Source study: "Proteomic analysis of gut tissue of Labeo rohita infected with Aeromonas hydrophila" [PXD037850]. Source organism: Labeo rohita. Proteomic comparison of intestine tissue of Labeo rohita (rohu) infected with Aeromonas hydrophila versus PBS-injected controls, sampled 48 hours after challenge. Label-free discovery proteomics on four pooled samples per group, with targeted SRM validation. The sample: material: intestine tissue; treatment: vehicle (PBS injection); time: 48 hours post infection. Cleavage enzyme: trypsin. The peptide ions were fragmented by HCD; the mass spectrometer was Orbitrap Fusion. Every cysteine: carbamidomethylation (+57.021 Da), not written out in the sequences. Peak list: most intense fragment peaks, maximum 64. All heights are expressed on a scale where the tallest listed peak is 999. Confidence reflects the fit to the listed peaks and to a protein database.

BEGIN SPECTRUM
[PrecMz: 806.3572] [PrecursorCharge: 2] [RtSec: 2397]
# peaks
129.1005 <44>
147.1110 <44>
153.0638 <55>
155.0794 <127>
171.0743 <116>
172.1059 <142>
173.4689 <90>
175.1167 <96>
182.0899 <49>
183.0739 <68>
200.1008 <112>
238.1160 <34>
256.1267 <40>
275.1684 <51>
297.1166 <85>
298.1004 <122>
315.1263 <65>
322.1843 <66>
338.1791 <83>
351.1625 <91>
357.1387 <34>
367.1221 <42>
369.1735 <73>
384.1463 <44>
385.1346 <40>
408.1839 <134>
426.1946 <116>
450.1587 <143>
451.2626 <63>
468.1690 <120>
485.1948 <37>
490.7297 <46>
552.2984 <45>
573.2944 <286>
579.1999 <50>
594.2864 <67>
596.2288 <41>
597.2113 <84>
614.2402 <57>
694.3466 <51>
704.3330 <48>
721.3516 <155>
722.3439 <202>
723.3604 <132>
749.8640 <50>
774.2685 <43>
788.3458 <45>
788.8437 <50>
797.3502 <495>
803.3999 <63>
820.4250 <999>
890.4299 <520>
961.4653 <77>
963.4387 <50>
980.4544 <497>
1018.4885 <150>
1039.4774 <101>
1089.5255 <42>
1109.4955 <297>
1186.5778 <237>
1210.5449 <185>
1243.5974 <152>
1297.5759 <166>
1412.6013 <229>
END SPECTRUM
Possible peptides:
1. QADSTECPGNTLYR | 0.99
Theoretical neutral mass: 1610.6995 Da
Mass error: +0.2 ppm
Bonds covered: 9 of 13
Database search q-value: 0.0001
Precursor neutral mass: 1610.700 Da
Order not fixed by the main ion series: Q1-A2, P8-T11
Ions assigned: 820.4250 y7, 980.4544 y8, 797.3502 precursor-H2O++, 1109.4955 y9, 1412.6013 y12, 1210.5449 y10, 1297.5759 y11, 172.1059 a2, 155.0794 internal PG, 298.1004 b3-NH3, 200.1008 b2, 175.1167 y1, 297.1166 b3-H2O, 338.1791 y2, 183.0739 b2-NH3, 315.1263 b3, 803.3999 y7-NH3, 451.2626 y3, 614.2402 b6-H2O, 182.0899 b2-H2O, 490.7297 y8++, 384.1463 b4-H2O, 774.2685 b7-H2O, 385.1346 b4-NH3, 485.1948 b5-H2O